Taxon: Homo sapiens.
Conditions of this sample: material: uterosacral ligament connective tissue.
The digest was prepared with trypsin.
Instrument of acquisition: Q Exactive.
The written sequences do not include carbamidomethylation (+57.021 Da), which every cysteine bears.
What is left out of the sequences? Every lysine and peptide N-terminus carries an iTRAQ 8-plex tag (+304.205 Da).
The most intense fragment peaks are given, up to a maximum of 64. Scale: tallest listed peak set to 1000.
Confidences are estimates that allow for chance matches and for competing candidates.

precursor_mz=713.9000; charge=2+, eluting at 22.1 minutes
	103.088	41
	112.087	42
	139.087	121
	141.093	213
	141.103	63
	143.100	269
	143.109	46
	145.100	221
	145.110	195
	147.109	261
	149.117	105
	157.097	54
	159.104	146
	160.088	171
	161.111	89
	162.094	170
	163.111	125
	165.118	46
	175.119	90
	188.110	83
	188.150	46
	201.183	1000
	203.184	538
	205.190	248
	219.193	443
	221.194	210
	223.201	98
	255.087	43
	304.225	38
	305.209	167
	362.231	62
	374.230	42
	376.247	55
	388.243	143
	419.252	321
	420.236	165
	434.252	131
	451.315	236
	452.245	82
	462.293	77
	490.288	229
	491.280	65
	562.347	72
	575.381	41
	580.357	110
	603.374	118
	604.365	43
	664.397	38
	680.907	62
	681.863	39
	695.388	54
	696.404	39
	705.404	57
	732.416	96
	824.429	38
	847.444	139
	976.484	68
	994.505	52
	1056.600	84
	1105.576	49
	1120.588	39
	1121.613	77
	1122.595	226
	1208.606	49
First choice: NALQ(deam)DEK
Confidence: firm
Not ruled out: -
Calculated monoisotopic mass: 1425.7925 Da
Explained intensity: 21%
Bond coverage: 6 of 6
Taxon: Homo sapiens
Precursor neutral mass: 1425.785 Da
Annotation: 305.209: tag ion; 419.252: b1; 451.315: y1; 462.293: a2; 490.288: b2; 562.347: y2-H2O; 575.381: a3; 580.357: y2; 603.374: b3; 695.388: y3; 732.416: b4; 824.429: y4; 847.444: b5; 976.484: b6